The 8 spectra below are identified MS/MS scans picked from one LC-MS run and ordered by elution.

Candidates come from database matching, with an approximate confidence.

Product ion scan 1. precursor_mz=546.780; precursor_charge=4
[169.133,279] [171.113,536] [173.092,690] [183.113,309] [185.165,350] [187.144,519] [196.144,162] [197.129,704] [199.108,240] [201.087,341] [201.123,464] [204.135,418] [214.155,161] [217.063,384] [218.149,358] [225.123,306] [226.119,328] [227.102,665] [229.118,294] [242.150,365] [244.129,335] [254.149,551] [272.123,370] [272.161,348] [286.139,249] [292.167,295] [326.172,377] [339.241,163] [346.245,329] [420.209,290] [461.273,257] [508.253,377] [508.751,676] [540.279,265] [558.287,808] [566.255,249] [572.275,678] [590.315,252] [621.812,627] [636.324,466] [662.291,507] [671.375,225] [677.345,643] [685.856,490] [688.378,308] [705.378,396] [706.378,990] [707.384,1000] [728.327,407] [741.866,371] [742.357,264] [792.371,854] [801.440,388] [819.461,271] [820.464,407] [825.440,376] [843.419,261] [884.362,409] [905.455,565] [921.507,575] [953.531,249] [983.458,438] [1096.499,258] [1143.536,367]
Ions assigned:
* 540.28 = b6-H2O
* 558.29 = b6
* 572.28 = y10(2+)
* 621.81 = y11(2+)
* 671.38 = b7
* 688.38 = y6
* 825.44 = y7
* 843.42 = b9
* 1143.54 = y10
Call: KTAEAGLDGVVC[Carbamidomethyl]SAHEVEAIK (confidence 90%)
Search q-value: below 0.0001; Source protein: Orotidine 5'-phosphate decarboxylase (pyrF, Q8DTV1)

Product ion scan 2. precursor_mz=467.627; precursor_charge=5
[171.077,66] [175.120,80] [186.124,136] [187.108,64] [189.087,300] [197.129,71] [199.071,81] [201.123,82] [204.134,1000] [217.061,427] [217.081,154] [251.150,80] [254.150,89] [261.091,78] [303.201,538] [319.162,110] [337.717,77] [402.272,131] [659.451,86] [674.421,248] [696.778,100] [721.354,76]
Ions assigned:
* 186.12 = y2-H2O
* 187.11 = y2-NH3
* 189.09 = a2
* 199.07 = b2-H2O
* 204.13 = y2
* 217.08 = b2
* 303.20 = y3
* 402.27 = y4
* 696.78 = b12(2+)
Call: DTDDATHSHQFHQIEGLVVGK (confidence 90%)
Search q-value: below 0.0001; Source protein: Phenylalanine--tRNA ligase alpha subunit (pheS, Q8CWX1)

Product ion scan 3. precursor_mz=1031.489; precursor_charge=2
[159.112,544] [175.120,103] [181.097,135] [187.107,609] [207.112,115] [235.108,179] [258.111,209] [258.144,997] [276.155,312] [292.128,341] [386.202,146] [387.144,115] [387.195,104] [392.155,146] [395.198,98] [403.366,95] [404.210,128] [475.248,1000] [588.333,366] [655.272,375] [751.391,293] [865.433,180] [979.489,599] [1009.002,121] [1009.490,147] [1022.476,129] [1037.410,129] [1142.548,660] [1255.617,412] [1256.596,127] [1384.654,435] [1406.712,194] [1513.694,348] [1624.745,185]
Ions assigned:
* 159.11 = a2
* 187.11 = b2
* 207.11 = int AY-CO
* 235.11 = int AY
* 258.14 = b3
* 276.16 = y2
* 292.13 = int YQ
* 386.20 = y3-H2O
* 387.20 = y3-NH3
* 392.16 = int YNN
* 404.21 = y3
* 475.25 = y4
* 588.33 = y5
* 751.39 = y6
* 865.43 = y7
* 979.49 = y8
* 1022.48 = precursor-H2O(2+)
* 1142.55 = y9
* 1255.62 = y10
* 1384.65 = y11
* 1513.69 = y12
* 1624.75 = y13-NH3
Call: SVAYQEELYNNYIAQEK (confidence 99%)
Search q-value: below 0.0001

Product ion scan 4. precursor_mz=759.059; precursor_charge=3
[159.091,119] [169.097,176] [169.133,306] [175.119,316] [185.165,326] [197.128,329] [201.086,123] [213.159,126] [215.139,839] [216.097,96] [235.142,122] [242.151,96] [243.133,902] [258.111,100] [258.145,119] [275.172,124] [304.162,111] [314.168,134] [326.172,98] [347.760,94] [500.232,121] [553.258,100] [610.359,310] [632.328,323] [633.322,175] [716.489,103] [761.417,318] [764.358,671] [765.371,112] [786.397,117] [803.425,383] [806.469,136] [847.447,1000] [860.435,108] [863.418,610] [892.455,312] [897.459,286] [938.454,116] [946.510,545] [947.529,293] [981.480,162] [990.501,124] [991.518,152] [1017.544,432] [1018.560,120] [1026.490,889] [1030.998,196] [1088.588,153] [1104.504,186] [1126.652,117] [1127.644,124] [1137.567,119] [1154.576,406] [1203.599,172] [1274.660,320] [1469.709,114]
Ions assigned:
* 215.14 = a2
* 243.13 = b2
* 314.17 = b3
* 326.17 = int PVE
* 761.42 = y6
* 892.46 = y7
* 897.46 = y15(2+)
* 990.50 = b10-H2O
* 991.52 = y8
* 1137.57 = y9-NH3
* 1154.58 = y9
Call: IEAPAPVESNIYVMTVEERK (confidence 90%)
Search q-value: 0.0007; Source protein: Glutamine synthetase (glnA, A0AAX1K149)

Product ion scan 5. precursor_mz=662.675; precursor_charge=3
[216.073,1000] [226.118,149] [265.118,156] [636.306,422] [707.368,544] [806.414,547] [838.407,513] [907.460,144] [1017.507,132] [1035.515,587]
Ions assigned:
* 226.12 = y3(2+)
* 636.31 = y5
* 707.37 = b6
* 806.41 = y7
* 838.41 = b7
* 907.46 = y8
* 1017.51 = y10-H2O
* 1035.52 = y10
Call: EHVDLIMLGATGLNAFER (confidence 90%)
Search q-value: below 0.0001; Source protein: Universal stress protein (IGS65_009305, A0AAX1K329)

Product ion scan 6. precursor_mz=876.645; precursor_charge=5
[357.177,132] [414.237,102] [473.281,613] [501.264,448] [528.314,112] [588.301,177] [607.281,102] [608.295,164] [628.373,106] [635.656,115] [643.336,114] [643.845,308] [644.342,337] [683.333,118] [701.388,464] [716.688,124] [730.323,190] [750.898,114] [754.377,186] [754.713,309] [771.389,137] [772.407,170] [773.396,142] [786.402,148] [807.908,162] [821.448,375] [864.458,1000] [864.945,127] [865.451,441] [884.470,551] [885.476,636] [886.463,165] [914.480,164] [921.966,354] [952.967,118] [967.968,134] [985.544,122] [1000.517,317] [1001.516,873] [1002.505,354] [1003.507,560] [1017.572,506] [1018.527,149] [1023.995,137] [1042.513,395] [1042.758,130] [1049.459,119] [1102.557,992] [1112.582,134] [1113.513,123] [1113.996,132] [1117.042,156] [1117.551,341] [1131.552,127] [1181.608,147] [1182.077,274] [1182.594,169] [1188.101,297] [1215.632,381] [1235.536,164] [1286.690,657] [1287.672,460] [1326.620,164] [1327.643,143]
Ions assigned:
* 357.18 = int LEN
* 473.28 = y4
* 501.26 = y8(2+)
* 588.30 = y5
* 628.37 = b6
* 635.66 = b17(3+)
* 643.85 = y11(2+)
* 644.34 = y11(2+) iso1
* 701.39 = y6
* 754.38 = b20(3+)
* 754.71 = b20(3+) iso1
* 772.41 = b8
* 807.91 = y14(2+)
* 864.46 = y7
* 921.97 = y16(2+)
* 952.97 = b17(2+)
* 1000.52 = b10
* 1001.52 = y8
* 1003.51 = y17(2+)
* 1102.56 = y9
* 1181.61 = y20(2+)
* 1215.63 = y10
* 1286.69 = y11
* 1326.62 = b23(2+)
Call: TIGLKDSGIDKAEEYFHLENLYDIDNVALTHYIDNALR (confidence 90%)
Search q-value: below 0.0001; Source protein: Protein translocase subunit SecA (secA, Q8DSF0)

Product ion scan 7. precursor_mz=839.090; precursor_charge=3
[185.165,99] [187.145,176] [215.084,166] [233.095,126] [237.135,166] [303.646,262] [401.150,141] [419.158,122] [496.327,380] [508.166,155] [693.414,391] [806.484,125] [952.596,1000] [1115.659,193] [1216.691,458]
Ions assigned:
* 215.08 = int MT-H2O
* 233.10 = int MT
* 237.14 = int VH
* 401.15 = b4-H2O
* 419.16 = b4
* 496.33 = y4
* 508.17 = int DYND
* 952.60 = y8
* 1115.66 = y9
Call: ADMTLFDYNDLTYPFIVHVIK (confidence 90%)
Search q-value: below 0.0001; Source protein: Peptide cleavage/export ABC transporter (IGS65_006450, A0AAX1K0V4)

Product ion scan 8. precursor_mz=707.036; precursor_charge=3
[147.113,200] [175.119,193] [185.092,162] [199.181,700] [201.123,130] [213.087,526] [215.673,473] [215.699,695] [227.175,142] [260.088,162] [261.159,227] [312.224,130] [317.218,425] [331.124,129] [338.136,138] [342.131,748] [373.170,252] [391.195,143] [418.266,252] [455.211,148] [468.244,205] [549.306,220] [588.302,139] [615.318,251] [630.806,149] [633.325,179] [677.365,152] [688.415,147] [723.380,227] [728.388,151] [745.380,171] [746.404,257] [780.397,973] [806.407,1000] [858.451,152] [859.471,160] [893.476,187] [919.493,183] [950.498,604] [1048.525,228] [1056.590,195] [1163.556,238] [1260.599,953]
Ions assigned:
* 147.11 = y1
* 185.09 = int PD-CO
* 199.18 = a2
* 201.12 = y4-NH3(2+)
* 213.09 = int PD
* 227.18 = b2
* 260.09 = int SGD
* 261.16 = int LF
* 317.22 = y3
* 342.13 = int PDE
* 373.17 = int LSGD
* 418.27 = y4
* 455.21 = int LPDE
* 468.24 = b5-H2O
* 549.31 = y5
* 630.81 = y11(2+)
* 677.37 = y6
* 746.40 = b7
* 806.41 = y7
* 919.49 = y8
* 1048.53 = y9
* 1163.56 = y10
Call: LLSGDLFLPDEIEQMTGIK (confidence 98%)
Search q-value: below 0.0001; Source protein: Bifunctional ligase/repressor BirA (birA, A0AAX1K3C0)

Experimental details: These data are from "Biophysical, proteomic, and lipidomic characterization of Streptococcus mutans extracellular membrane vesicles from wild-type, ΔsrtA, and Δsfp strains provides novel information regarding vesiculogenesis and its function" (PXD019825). The biological source of the sample is Streptococcus mutans serotype C. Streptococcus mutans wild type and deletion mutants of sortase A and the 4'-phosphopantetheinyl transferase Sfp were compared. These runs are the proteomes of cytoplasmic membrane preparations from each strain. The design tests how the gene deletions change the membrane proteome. Experimental condition: material: cytoplasmic membrane; medium: Terleckyj defined medium; genotype: srtA deletion. The peptides come from proteins digested with trypsin. Note that the instrument was Q Exactive HF.